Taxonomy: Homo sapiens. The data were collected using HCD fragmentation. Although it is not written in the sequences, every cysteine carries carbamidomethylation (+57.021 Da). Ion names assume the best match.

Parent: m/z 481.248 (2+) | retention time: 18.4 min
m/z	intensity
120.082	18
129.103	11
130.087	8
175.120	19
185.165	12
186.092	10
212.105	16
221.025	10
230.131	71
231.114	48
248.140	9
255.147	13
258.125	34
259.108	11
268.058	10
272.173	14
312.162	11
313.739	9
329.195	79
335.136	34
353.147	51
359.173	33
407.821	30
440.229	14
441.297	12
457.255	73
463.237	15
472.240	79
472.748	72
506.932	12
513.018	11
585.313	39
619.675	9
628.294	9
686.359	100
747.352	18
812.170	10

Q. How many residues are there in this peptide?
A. 8 residues in total.

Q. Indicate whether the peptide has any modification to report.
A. No, nothing to report.

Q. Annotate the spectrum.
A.
175.120 → y1 +R
272.173 → y2 +P
329.195 → y3 +G
457.255 → y4 +Q
585.313 → y5 +Q
686.359 → y6 +T
255.147 → y2-NH3
440.229 → y4-NH3
258.125 → b2-H2O
259.108 → b2-NH3
359.173 → b3-H2O
248.140 → a2
472.240 → precursor-H2O^2
120.082 → Imm-F

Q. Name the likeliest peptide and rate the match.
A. QFTQQGPR [secure, 99%]

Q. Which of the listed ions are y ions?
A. y1, y2, y3, y4, y5 and y6.

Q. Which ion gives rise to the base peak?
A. The peak at m/z 686.359 comes from y6, that is, the last 6 residues (TQQGPR), charge 1+.

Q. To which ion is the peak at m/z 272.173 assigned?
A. The peak at m/z 272.173 comes from y2, that is, the last 2 residues (PR), charge 1+.